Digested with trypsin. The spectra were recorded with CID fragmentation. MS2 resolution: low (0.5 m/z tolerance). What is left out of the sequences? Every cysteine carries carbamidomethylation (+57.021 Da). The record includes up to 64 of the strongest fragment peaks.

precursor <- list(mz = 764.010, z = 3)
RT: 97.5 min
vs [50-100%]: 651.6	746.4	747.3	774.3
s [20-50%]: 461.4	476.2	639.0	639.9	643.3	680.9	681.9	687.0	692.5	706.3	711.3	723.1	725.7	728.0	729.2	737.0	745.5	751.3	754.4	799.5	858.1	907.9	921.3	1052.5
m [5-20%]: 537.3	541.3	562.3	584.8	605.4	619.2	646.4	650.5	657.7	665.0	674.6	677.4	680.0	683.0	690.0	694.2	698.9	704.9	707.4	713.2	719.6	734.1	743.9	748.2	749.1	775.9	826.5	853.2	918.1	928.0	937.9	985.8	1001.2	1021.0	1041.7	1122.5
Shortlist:
#1 YSLGDAVDMAVSCFPEMLER (prob. 90%)
PTMs: only the fixed ones
Elemental formula: C98H152N24O33S3
Calculated monoisotopic mass: 2289.0116 Da
Intensity explained: 10%
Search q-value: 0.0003
Observed mass: 2289.008 Da
Order not fixed by the main ion series: Y1-V7, D8-V11, E16-R20
Identified fragments:
- y5, 677.4
- y6, 774.3
- y7, 921.3
- b7, 706.3
- b11, 1122.5
- b12++, 605.4